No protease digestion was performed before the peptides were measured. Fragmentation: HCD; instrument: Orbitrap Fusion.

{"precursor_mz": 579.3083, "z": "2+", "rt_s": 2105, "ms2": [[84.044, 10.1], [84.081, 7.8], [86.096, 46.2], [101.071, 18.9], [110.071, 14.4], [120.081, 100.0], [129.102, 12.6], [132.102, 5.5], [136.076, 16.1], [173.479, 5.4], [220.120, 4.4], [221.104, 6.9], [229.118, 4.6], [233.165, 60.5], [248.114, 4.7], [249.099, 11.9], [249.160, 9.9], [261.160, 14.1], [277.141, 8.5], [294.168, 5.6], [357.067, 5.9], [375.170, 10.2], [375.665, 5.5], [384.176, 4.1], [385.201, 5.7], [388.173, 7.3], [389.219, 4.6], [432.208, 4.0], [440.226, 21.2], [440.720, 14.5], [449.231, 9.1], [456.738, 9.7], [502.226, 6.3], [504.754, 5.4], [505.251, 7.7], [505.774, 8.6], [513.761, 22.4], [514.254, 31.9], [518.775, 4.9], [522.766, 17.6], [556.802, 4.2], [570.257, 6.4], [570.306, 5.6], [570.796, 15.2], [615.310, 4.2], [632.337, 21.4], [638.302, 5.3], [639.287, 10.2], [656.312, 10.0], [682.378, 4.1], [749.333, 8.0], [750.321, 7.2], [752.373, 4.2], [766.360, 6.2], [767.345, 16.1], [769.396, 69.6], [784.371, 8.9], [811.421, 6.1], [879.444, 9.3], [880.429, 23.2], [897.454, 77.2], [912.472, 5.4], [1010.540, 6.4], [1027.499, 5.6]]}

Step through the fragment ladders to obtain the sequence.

Precursor m/z = 579.3083, charge = 2+, neutral mass = 1156.602 Da.

The y series is read from the C-terminus and starts from water plus a proton (19.018):
y1 132.102: +113.084 = L/I
y? 632.337: +500.235 = a stretch that the mass alone does not identify
y? 769.396: +137.059 = H
y? 897.454: +128.058 = Q
y? 1010.540: +113.086 = L/I
Mass difference, last y ion to MH+: 147.07 = F

b series, read from the N-terminus, starting from a proton (1.007):
b2 261.160: +260.153 = a mass that would fit F + L/I
b3 389.219: +128.059 = Q
b5 682.378: +293.159 = a mass that would fit H + R
b6 811.421: +129.043 = E
b7 912.472: +101.051 = T
Subtract the last b ion from the whole peptide (MH+, less water): 227.13 = a mass that would fit A + R, or L/I + N, or Q + V

From b 682.378, y 632.337 and the neutral mass: 156.10 = R
From b 912.472, y 132.102 and the neutral mass: 114.04 = N

Spectrum assigned to FLQHRETNL (calc. 1156.599 Da). Note that the steps do not separate L from I.

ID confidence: 99%
Annotation: 132.10: y_1, 632.34: y_5, 769.40: y_6, 385.20: y_6++, 897.45: y_7, 449.23: y_7++, 1010.54: y_8, 505.77: y_8++, 261.16: b_2, 389.22: b_3, 682.38: b_5, 811.42: b_6, 912.47: b_7, 456.74: b_7++, 513.76: b_8++, 229.12: y_2-NH3, 615.31: y_5-NH3, 752.37: y_6-NH3, 879.44: y_7-H2O, 880.43: y_7-NH3, 440.23: y_7-H2O++, 440.72: y_7-NH3++, 504.75: b_8-H2O++, 505.25: b_8-NH3++, 233.17: a_2, 570.31: p-H2O++, 570.80: p-NH3++, 294.17: HR internal, 84.04: E-H2O immonium, 86.10: L/I immonium, 101.07: Q immonium, 110.07: H immonium, 120.08: F immonium